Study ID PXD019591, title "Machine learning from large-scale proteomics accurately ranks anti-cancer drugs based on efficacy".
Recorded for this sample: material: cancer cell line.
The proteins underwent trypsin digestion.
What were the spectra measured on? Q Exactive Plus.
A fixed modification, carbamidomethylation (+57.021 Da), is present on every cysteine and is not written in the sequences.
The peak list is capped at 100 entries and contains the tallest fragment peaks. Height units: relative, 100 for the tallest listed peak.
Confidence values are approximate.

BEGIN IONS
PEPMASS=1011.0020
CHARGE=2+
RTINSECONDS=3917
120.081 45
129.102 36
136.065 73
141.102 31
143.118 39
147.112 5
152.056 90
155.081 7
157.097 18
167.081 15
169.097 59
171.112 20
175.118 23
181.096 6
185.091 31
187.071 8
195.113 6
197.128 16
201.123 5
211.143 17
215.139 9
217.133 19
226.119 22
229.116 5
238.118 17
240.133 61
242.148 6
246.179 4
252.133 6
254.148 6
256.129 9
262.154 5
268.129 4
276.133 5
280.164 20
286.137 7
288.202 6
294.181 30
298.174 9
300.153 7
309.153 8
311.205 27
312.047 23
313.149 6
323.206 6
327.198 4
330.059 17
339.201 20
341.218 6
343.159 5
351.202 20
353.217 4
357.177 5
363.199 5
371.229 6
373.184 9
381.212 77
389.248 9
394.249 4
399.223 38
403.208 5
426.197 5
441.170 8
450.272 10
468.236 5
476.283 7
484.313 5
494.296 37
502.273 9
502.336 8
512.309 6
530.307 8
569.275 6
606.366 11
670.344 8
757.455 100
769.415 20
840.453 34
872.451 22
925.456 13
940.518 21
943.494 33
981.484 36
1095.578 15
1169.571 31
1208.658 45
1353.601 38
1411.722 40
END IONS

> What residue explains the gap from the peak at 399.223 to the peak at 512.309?
Gap 113.086: leucine or isoleucine (L/I), residue mass 113.084.

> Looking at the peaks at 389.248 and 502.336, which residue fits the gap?
Subtraction gives 113.088, which matches the residue mass of leucine or isoleucine (L/I) (113.084).

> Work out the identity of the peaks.
157.097 = a2; 167.081 = b2-H2O; 175.118 = y1; 185.091 = b2; 238.118 = int(PGT-H2O); 256.129 = int(PGT); 280.164 = b3-H2O; 288.202 = y2; 298.174 = b3; 357.177 = int(LQD); 371.229 = a4; 381.212 = b4-H2O; 389.248 = y3; 399.223 = b4; 484.313 = a5; 494.296 = b5-H2O; 502.336 = y4; 512.309 = b5; 757.455 = y7; 940.518 = y9-H3PO4; 1411.722 = y13-H3PO4

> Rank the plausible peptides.
SPLTILQDDNS(+79.97)PGTLTLR
Confidence: 99%

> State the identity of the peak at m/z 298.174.
The ion at m/z 298.174 is b3, corresponding to the first 3 residues (SPL), charge 1+.

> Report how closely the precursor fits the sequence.
Compared with the calculated m/z (1011.0012), the error amounts to +0.8 ppm.